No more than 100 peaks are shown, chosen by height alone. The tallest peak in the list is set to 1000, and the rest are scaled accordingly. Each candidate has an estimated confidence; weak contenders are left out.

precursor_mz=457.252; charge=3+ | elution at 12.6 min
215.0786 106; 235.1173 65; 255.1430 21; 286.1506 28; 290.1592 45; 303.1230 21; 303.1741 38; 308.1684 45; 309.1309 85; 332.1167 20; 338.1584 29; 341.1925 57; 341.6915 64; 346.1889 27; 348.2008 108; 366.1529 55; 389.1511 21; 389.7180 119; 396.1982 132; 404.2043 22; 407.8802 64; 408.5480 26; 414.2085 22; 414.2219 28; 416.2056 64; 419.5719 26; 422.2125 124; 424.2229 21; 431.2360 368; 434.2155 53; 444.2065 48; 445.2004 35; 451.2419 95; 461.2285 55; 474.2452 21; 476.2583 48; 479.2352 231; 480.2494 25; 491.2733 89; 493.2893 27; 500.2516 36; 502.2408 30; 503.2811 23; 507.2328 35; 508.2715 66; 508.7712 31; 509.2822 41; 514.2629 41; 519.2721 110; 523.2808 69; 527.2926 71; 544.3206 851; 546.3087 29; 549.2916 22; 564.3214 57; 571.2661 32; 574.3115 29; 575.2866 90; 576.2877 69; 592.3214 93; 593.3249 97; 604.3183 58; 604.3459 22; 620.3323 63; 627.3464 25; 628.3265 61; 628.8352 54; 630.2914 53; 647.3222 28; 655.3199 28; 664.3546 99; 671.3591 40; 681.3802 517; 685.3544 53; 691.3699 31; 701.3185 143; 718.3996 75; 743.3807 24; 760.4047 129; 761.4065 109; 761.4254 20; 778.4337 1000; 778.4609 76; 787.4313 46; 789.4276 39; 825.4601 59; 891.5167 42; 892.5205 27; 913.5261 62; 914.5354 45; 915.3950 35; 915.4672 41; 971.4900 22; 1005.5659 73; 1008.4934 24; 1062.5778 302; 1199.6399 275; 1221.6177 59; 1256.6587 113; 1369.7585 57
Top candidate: IGHGNLPHLQQR
Chance of being right: 99%
Modifications: none | Molecular formula: C59H96N22O16 | Calculated mass: 1368.7375 Da | Explained intensity: 64% | Bonds covered: 10 of 11 | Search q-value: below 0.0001 | Protein: V-set and immunoglobulin domain-containing protein 8 (Vsig8, Q6P3A4) | Residues: 84-95 | Precursor neutral mass: 1368.734 Da
Peak assignments: y_2 +QR (303.1741); y_3 +Q (431.2360); y_4 +L (544.3206); y_5 +H (681.3802); y_5++ (341.1925); y_6 +P (778.4337); y_6++ (389.7180); y_7 +L (891.5167); y_8 +N (1005.5659); y_8++ (503.2811); y_9 +G (1062.5778); y_10 +H (1199.6399); y_11 +G (1256.6587); b_3 +IGH (308.1684); b_5 +GN (479.2352); b_6 +L (592.3214); y_2-NH3 (286.1506); y_3-NH3 (414.2085); y_4-NH3 (527.2926); y_5-NH3 (664.3546); y_9-NH3++ (523.2808); b_3-H2O (290.1592); b_5-H2O (461.2285); b_6-H2O (574.3115); b_6-NH3 (575.2866); b_7-H2O (671.3591); a_6 (564.3214); p-H2O+++ (451.2419); internal-PH (235.1173); internal-HGN (309.1309); internal-LPH (348.2008); internal-GHGN (366.1529); internal-HGNL (422.2125); internal-PHLQ (476.2583); internal-PHLQQ (604.3183); b_6-NH3 isotope (576.2877); y_7 isotope (892.5205)

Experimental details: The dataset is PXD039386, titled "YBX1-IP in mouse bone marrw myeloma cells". The sample was obtained from Mus musculus. Sample conditions: material: bone marrow myeloma cells; treatment: immunoprecipitation with anti-YBX1 antibody; extract: YBX1 immunoprecipitate, in-gel trypsin digest. enzyme=trypsin. Which instrument and fragmentation? Q Exactive HF and CID.